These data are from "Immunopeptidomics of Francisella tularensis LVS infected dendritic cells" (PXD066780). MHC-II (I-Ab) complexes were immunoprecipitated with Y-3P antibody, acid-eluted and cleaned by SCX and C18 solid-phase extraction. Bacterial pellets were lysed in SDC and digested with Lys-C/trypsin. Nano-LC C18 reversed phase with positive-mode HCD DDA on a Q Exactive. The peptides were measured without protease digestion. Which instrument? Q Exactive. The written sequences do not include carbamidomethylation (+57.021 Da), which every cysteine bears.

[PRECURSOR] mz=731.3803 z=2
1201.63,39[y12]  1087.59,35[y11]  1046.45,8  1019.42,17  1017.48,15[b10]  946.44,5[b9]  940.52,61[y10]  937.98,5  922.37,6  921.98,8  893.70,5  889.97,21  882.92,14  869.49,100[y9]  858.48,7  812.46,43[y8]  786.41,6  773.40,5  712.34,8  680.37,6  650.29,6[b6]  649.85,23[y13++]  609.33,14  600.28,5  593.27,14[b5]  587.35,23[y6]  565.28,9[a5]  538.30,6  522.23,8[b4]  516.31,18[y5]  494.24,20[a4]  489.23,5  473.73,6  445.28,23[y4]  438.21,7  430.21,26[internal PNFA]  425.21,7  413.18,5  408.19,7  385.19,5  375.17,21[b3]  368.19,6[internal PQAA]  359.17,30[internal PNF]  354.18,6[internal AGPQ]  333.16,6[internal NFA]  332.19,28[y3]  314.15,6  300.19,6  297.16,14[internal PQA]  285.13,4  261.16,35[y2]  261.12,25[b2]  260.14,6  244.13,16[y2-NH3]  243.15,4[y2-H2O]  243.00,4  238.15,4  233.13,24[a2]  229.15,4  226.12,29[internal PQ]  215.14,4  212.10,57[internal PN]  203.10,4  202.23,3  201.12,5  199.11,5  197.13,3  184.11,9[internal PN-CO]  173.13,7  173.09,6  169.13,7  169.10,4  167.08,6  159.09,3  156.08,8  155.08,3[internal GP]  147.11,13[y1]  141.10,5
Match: YPNFAGPQAALANK
Match confidence: almost certain, 99%
Alternatives: n/a
Calculated monoisotopic mass: 1460.7412 Da
Intensity explained: 73%
Protein's organism: Mus musculus